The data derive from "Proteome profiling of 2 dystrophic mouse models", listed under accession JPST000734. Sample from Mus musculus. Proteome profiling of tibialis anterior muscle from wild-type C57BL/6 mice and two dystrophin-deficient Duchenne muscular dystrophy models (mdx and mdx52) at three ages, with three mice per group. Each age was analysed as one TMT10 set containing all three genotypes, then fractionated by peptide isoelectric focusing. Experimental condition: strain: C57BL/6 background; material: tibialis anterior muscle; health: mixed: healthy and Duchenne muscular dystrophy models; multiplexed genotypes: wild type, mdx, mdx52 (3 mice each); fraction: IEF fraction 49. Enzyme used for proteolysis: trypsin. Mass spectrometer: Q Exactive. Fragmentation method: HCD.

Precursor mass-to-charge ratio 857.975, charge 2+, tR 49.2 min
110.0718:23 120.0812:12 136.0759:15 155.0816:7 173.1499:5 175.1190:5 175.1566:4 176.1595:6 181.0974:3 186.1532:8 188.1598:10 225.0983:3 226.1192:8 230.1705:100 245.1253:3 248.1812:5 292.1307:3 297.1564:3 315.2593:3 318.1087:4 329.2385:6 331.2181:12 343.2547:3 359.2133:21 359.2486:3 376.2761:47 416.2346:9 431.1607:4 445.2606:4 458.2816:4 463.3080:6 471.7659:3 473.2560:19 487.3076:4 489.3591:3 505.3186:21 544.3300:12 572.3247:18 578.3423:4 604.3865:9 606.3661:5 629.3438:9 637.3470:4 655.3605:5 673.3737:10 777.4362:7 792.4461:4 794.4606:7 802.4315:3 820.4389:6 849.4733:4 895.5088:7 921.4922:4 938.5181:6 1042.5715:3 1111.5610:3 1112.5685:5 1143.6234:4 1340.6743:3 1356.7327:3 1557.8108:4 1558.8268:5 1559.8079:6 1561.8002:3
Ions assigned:
| m/z | ion |
|---|---|
| 120.08 | Imm-F |
| 230.17 | cleaved tag |
| 292.13 | int TW(kyn) |
| 331.22 | a1 |
| 359.21 | b1 |
| 359.25 | y1-NH3 |
| 376.28 | y1 |
| 416.23 | b2 |
| 445.26 | a3 |
| 473.26 | b3 |
| 487.31 | y2-H2O |
| 505.32 | y2 |
| 544.33 | a4 |
| 572.32 | b4 |
| 604.39 | y3 |
| 655.36 | b5-H2O |
| 673.37 | b5 |
| 777.44 | y4-NH3 |
| 792.45 | a6 |
| 794.46 | y4 |
| 802.43 | b6-H2O |
| 820.44 | b6 |
| 895.51 | y5 |
| 921.49 | b7 |
| 1042.57 | y6 |
| 1111.56 | b8 |
| 1143.62 | y7 |
| 1356.73 | y10 |
Ranked matches:
#1 (tmt)-EGGVTFTW(kyn)VEK(tmt), 0.90
Calculated mass: 1713.9343 Da
Bond coverage: 10 of 10
Taxon: Mus musculus
Observed mass: 1713.935 Da
Residues the ladder does not order: none